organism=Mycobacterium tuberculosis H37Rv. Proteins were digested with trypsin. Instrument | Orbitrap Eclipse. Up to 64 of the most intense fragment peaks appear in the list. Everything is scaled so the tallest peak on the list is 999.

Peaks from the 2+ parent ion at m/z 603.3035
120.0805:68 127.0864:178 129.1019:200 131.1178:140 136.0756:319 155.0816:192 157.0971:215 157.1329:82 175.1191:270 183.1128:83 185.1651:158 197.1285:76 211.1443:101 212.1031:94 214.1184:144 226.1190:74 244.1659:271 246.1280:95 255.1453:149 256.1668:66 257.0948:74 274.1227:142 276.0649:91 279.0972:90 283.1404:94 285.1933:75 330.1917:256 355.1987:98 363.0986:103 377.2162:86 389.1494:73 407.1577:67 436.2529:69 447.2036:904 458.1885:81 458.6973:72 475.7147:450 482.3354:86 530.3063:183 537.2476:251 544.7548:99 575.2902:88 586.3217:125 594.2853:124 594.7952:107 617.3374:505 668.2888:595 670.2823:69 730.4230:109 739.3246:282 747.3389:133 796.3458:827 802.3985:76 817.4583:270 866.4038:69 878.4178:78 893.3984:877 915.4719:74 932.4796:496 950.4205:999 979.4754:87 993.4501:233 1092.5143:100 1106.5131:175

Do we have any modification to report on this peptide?
Yes (carbamidomethylation on C2).

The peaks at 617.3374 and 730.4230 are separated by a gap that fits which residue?
Spacing 113.0856 -> leucine or isoleucine (L/I), residue mass 113.0841.

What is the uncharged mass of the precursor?
The m/z less the proton mass (1.00728), all multiplied by 2, is 1204.592 Da.

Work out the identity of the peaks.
{"y1": 175.1191, "a2": 246.1280, "b2": 274.1227, "b3": 389.1494, "y5": 530.3063, "p-NH3^2+": 594.7952, "y6": 617.3374, "y7": 730.4230, "y8": 817.4583, "y9": 932.4796, "y10": 1092.5143}

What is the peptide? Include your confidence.
LC[Carbamidomethyl]DSLSGAQVR - 0.99
Probable co-eluting peptide: VGVGPGAMC[Carbamidomethyl]TTR (2+), giving b2 157.0971, b3 256.1668, y3 377.2162, y4 537.2476, y5 668.2888, y6 739.3246, y7 796.3458, y8 893.3984, y9 950.4205, y11 1106.5131